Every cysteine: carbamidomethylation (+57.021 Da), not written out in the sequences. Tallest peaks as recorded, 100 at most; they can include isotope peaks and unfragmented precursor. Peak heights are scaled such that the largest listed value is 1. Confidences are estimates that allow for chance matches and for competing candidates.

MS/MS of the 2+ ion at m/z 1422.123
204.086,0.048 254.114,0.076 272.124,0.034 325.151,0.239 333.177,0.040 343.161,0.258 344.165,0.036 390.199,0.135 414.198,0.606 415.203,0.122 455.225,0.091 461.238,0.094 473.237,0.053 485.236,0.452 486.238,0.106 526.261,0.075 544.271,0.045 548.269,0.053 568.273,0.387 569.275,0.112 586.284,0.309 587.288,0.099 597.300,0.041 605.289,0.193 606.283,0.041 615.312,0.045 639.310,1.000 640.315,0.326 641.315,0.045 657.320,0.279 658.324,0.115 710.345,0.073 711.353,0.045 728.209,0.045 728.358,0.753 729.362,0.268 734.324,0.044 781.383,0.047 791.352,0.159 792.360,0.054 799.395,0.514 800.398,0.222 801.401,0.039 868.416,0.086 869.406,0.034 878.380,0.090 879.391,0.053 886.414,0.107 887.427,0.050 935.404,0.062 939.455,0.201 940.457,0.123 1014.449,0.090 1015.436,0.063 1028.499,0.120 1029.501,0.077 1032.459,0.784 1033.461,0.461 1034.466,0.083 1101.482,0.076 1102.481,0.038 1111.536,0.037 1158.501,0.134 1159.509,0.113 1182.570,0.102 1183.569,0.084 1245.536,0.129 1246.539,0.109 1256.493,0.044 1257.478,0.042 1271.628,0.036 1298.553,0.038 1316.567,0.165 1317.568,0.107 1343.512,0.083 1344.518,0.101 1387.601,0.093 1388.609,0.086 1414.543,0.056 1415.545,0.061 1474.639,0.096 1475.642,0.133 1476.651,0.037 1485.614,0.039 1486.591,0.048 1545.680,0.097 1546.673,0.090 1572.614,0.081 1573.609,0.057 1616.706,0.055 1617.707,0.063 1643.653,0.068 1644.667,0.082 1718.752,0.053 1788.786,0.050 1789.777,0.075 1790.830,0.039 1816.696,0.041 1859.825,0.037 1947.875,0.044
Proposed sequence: [Acetyl]-AASAAATAAASAATAASAASGS[Phospho]PGSGEGSAGGEK
Reliability: very high
PTMs: acetylation on the N-terminus and phosphorylation on S22
Elemental formula: C109H180N35O52P
Theoretical neutral mass: 2842.2254 Da
Intensity explained: 92%
Cleavages seen: 24 of 33
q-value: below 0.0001
Source protein: Transcription intermediary factor 1-beta (Trim28, Q62318)
Precursor neutral mass: 2842.231 Da
Fragment ions: {"254.114": "b3-H2O", "272.124": "b3", "325.151": "b4-H2O", "333.177": "y3", "343.161": "b4", "344.165": "b4 13C", "390.199": "y4", "414.198": "b5", "415.203": "b5 13C", "461.238": "y5", "485.236": "b6", "486.238": "b6 13C", "548.269": "y6", "568.273": "b7-H2O", "569.275": "b7-H2O 13C", "586.284": "b7", "587.288": "b7 13C", "605.289": "y7", "639.310": "b8-H2O", "640.315": "b8-H2O 13C", "641.315": "b8-H2O 13C2", "657.320": "b8", "658.324": "b8 13C", "710.345": "b9-H2O", "711.353": "b9-H2O 13C", "728.358": "b9", "729.362": "b9 13C", "734.324": "y8", "781.383": "b10-H2O", "791.352": "y9", "792.360": "y9 13C", "799.395": "b10", "800.398": "b10 13C", "801.401": "b10 13C2", "868.416": "b11-H2O", "878.380": "y10", "879.391": "y10 13C", "935.404": "y11", "939.455": "b12-H2O", "940.457": "b12-H2O 13C", "1014.449": "y12-H2O", "1015.436": "y12-NH3", "1028.499": "b13", "1029.501": "b13 13C", "1032.459": "y12", "1033.461": "y12 13C", "1034.466": "y12 13C2", "1101.482": "y13-H3PO4", "1102.481": "y13-H3PO4 13C", "1111.536": "b14-H2O", "1158.501": "y14-H3PO4", "1159.509": "y14-H3PO4 13C", "1182.570": "b15-H2O", "1183.569": "b15-H2O 13C", "1245.536": "y15-H3PO4", "1246.539": "y15-H3PO4 13C", "1256.493": "y14", "1271.628": "b16", "1316.567": "y16-H3PO4", "1317.568": "y16-H3PO4 13C", "1343.512": "y15", "1344.518": "y15 13C", "1387.601": "y17-H3PO4", "1388.609": "y17-H3PO4 13C", "1414.543": "y16", "1415.545": "y16 13C", "1474.639": "y18-H3PO4", "1475.642": "y18-H3PO4 13C", "1476.651": "y18-H3PO4 13C2", "1545.680": "y19-H3PO4", "1546.673": "y19-H3PO4 13C", "1572.614": "y18", "1573.609": "y18 13C", "1616.706": "y20-H3PO4", "1617.707": "y20-H3PO4 13C", "1643.653": "y19", "1644.667": "y19 13C", "1788.786": "y22-H3PO4", "1789.777": "y22-H3PO4 13C", "1859.825": "y23-H3PO4"}

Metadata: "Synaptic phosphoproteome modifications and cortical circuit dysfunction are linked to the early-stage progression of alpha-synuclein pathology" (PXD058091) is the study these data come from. In terms of species, the sample is from Mus musculus. Recorded for this sample: strain: C57; material: sensorimotor cortex homogenate; treatment: alpha-synuclein preformed fibrils; time: 3 months post-injection; extract: phosphopeptide enrichment (PolyMAC). The digesting enzyme was trypsin. Spectra were recorded on Orbitrap Fusion Lumos using HCD fragmentation.